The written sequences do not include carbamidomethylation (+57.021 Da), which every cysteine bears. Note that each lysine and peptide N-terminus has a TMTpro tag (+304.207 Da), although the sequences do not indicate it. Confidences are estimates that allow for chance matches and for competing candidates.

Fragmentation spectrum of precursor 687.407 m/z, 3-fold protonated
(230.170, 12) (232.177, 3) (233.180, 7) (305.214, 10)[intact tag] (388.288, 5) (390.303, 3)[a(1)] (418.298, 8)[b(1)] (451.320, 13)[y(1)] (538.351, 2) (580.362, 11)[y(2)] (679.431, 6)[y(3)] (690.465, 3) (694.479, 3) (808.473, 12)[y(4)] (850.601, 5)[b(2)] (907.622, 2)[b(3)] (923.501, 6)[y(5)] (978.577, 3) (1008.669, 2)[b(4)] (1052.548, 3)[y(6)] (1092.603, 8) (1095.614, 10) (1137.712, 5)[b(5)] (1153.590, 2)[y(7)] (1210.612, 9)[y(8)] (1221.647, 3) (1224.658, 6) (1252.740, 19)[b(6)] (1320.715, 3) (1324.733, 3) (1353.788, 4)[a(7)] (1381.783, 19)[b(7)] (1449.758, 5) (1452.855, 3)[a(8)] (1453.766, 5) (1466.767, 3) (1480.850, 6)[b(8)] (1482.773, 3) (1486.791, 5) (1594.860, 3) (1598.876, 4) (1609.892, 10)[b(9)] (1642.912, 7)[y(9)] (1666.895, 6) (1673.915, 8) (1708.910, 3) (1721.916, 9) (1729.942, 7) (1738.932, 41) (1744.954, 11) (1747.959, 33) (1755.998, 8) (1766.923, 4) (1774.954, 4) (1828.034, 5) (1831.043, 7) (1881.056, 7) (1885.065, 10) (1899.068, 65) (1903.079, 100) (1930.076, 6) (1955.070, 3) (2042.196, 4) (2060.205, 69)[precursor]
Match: LKGTEDEVEK
Match confidence: 98%
Could also be: none
Modifications: only the fixed ones
Formula: C72[13C]21H157N15[15N]6O29
Intensity explained: 35%
Bond coverage: 9 of 9
Protein: Tropomyosin beta chain (Tpm2, P58775)
Observed mass: 2059.199 Da

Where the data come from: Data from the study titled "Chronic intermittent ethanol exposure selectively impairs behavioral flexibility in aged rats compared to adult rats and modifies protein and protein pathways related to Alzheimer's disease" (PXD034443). This one is from Rattus norvegicus. Recorded for this sample: material: hippocampus; time: aged (70 weeks old at start); tmt mix: ethanol gavage and water gavage rats; fraction: 3. Proteolysis: trypsin. Instrument | Q Exactive HF.